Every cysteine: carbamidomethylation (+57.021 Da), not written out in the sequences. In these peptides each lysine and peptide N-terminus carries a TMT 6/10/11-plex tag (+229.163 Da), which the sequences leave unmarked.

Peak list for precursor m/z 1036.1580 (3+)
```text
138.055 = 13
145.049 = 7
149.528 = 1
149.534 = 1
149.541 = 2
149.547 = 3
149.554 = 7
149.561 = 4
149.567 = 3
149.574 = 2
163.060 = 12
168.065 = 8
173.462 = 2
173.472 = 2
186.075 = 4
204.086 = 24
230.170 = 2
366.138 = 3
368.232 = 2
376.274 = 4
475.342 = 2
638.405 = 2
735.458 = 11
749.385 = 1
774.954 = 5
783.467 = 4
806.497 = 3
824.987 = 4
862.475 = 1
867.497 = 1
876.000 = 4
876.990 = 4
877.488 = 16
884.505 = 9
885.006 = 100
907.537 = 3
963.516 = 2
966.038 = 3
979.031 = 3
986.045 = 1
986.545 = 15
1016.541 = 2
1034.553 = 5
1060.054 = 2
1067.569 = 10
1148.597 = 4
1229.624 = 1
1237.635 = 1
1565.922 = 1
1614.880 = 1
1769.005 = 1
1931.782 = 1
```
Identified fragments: {"oxonium HexNAc fragment": 138.055, "oxonium HexNAc-2H2O": 168.065, "oxonium HexNAc-H2O": 186.075, "oxonium HexNAc": 204.086, "intact tag": 230.170, "oxonium HexHexNAc": 366.138, "y4(2+)": 368.232, "y1": 376.274, "y2": 475.342, "y3": 638.405, "y4": 735.458, "Y0(2+)": 783.467, "y5": 806.497, "Y1(2+)": 885.006, "y6": 907.537, "Y2(2+)": 986.545, "Y3(2+)": 1067.569, "Y4(2+)": 1148.597, "Y5(2+)": 1229.624, "Y0": 1565.922, "Y1": 1769.005}
Match: N[Glycan:HexNAc2Hex7]TTLTAPYVK
Match probability: 0.90
Modified residues: an N-glycan of composition HexNAc2Hex7 on N1
Chemical formula: C124[13C]8H218N16[15N]2O65
Monoisotopic mass: 3105.4516 Da
Error: +0.2 ppm
Intensity explained: 66%
Source protein: 1,3-beta-glucanosyltransferase (CTHT_0035460, G0S6S8)
Taxon: Chaetomium thermophilum
Neutral mass: 3105.452 Da

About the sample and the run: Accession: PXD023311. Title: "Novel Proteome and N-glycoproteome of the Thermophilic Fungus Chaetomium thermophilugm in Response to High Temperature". Source organism: Thermochaetoides thermophila. Recorded for this sample: strain: CGMCC 3.17990; material: mycelium; medium: CCM medium; time: 3 days growth; temperature: 30, 50 and 55 °C mixed in one TMT set; fraction: 14. The peptides result from digestion with trypsin. Which instrument and fragmentation? Q Exactive Plus and HCD.